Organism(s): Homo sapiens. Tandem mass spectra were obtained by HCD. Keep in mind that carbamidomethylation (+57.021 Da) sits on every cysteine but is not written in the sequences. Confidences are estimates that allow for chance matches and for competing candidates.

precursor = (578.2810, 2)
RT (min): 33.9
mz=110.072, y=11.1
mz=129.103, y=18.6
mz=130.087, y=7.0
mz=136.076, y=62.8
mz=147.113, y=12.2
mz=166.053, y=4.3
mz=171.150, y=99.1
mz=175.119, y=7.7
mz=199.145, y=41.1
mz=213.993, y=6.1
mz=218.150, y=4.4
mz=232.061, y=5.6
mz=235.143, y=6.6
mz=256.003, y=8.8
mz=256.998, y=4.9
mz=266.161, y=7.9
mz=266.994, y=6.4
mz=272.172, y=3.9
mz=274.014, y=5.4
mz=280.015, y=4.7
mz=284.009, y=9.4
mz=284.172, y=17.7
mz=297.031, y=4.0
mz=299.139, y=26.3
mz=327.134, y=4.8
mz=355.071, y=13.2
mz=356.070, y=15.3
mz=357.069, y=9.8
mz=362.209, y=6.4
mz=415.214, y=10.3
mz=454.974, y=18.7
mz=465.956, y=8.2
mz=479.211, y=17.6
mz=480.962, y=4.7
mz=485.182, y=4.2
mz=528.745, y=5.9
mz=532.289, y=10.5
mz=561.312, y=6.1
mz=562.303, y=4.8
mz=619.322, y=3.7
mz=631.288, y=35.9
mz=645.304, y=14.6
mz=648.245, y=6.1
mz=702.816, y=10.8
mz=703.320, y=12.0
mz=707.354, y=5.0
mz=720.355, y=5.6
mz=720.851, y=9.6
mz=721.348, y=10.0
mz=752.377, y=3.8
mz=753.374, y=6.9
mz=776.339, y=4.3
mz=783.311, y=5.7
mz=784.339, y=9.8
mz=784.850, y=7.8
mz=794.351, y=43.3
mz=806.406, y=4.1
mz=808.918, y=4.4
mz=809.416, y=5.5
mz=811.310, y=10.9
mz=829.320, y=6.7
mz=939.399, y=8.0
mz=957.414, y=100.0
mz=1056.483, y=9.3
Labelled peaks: H immonium at 110.072; y1-H2O at 129.103; y1-NH3 at 130.087; Y immonium at 136.076; y1 at 147.113; a2 at 171.150; b2 at 199.145; y2-H2O at 266.161; y2 at 284.172; int. YY-CO at 299.139; int. YY at 327.134; b3 at 362.209; y3 at 415.214; y7++ at 479.211; int. SEMH at 485.182; y8++ at 528.745; y5 at 631.288; y6-H2O at 776.339; y6 at 794.351; y7-H2O at 939.399; y7 at 957.414; y8 at 1056.483
Candidate: VVYYSEMHK
Conf.: 99%
Alternative assignments: none
Modifications: none | Formula: C53H78N12O15S | Precursor error: +3.8 ppm | Bond coverage: 7 of 8 | From protein: Bridging integrator 3 (BIN3, Q9NQY0) | Location: 206-214 | Order taken from the database: S5-E6